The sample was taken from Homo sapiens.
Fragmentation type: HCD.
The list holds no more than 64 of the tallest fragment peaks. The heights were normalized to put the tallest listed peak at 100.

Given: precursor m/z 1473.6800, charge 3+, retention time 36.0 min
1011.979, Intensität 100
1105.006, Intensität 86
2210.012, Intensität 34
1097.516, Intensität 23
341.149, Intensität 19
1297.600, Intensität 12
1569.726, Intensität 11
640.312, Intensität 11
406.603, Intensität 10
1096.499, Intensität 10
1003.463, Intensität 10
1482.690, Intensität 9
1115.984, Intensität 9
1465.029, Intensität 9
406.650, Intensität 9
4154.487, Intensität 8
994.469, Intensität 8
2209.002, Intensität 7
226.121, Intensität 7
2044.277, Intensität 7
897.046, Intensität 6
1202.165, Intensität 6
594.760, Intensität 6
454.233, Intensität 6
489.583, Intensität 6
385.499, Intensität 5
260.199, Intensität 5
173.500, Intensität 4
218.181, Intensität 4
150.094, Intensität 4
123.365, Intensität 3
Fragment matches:
ion	m/z
y2	260.199
y9	1097.516
y11	1297.600
y13	1482.690
y14	1569.726
y18++	1011.979
y20	2209.002
y20++	1105.006
y18-NH3++	1003.463
y20-NH3++	1096.499
internal-PQ	226.121
internal-PQD	341.149
internal-PQDL	454.233
Interpretation: [Carbamyl]-AHSSGEEREIQYAPLSFHKGEPQDLSGQEATNNEYSEIK
Confidence in the match: low
Runners-up: none found
Measured neutral mass: 4418.018 Da